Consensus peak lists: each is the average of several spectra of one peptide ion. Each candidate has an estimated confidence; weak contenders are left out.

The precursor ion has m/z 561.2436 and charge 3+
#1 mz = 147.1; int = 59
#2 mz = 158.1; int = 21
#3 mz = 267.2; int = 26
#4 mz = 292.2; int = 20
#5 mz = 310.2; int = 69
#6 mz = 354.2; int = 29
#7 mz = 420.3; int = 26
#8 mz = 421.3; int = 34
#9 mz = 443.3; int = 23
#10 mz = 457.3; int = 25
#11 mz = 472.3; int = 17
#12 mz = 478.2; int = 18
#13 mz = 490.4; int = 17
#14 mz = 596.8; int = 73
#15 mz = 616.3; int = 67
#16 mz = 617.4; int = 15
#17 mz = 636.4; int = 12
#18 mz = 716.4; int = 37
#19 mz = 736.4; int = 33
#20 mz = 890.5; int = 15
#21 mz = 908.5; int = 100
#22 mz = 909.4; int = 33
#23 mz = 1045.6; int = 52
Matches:
1. DGMVSFHEDPEQYK, strong, 90%
Calculated monoisotopic mass: 1680.7090 Da | Matched intensity: 66% | Bond coverage: 5 of 13
Interpreted peaks: 147.1 (y1), 310.2 (y2), 908.5 (y7), 1045.6 (y8), 596.8 (y9²⁺), 490.4 (b5), 292.2 (y2-H2O), 420.3 (y3-H2O), 890.5 (y7-H2O), 472.3 (b5-H2O), 443.3 (b8-H2O²⁺), 421.3 (y3-NH3 or y10-H2O³⁺), 909.4 (y7+i)

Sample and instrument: Material from Zea mays was analysed. Fragmentation | HCD. The fragment scans are low resolution (about ±0.5 m/z).